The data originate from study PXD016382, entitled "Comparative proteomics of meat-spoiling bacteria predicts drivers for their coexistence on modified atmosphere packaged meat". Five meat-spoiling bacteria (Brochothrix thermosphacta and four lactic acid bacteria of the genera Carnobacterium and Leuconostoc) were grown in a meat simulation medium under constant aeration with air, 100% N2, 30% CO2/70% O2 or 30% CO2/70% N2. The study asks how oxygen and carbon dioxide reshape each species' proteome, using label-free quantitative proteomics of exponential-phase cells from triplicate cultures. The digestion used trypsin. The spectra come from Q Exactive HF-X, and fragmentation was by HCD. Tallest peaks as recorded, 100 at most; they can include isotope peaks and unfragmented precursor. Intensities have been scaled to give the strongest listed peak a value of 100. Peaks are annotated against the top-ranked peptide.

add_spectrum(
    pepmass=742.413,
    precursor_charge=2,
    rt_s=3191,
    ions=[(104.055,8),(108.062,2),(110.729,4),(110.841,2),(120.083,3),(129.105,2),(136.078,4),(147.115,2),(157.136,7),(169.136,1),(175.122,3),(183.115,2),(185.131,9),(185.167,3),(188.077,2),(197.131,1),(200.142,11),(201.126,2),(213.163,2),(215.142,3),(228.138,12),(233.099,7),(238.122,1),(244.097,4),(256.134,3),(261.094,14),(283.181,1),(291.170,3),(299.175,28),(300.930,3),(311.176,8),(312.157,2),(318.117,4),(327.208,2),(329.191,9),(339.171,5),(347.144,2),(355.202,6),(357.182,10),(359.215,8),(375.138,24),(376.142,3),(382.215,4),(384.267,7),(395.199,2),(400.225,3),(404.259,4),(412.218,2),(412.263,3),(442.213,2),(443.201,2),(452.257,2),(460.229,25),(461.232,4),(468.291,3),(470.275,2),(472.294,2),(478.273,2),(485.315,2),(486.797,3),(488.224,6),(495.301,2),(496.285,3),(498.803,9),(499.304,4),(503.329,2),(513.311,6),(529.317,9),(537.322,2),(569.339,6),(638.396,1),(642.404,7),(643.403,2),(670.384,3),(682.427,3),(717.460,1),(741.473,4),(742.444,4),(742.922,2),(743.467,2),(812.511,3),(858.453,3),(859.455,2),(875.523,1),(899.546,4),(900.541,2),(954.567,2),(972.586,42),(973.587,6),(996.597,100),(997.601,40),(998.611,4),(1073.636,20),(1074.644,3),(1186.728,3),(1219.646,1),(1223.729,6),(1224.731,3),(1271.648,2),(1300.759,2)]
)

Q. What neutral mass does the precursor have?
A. M = (m/z − 1.00728) × 2 = 1482.811 Da.

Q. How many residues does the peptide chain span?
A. It contains 15 residues.

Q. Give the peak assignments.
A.
m/z 175.122: y1
m/z 472.294: y4
m/z 529.317: y5
m/z 642.404: y6
m/z 812.511: y8
m/z 899.546: y9
m/z 996.597: y10
m/z 498.803: y10++
m/z 1223.729: y13
m/z 261.094: b2
m/z 318.117: b3
m/z 375.138: b4
m/z 488.224: b5
m/z 233.099: a2
m/z 347.144: a4
m/z 460.229: a5
m/z 228.138: internal GGI
m/z 238.122: internal PSA-H2O
m/z 244.097: internal EGG
m/z 256.134: internal PSA
m/z 355.202: internal GIPS
m/z 357.182: internal EGGI
m/z 468.291: internal PSAVI
m/z 104.055: immonium M
m/z 376.142: b4 13C
m/z 461.232: a5 13C
m/z 499.304: y10++ 13C
m/z 643.403: y6 13C
m/z 997.601: y10 13C
m/z 998.611: y10 13C2
m/z 1224.731: y13 13C

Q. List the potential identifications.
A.
1. MEGGIPSAVIGLPSR [0.99]
Probably mixed in: ALNITPSATLVISGK/2 at m/z 742.95, with y1 147.115, b2 185.131, y3 291.170, b3 299.175, y4 404.259, b4 412.263, y5 503.329, b5 513.311, y7 717.460, y10 972.586, y11 1073.636, y12 1186.728, y13 1300.759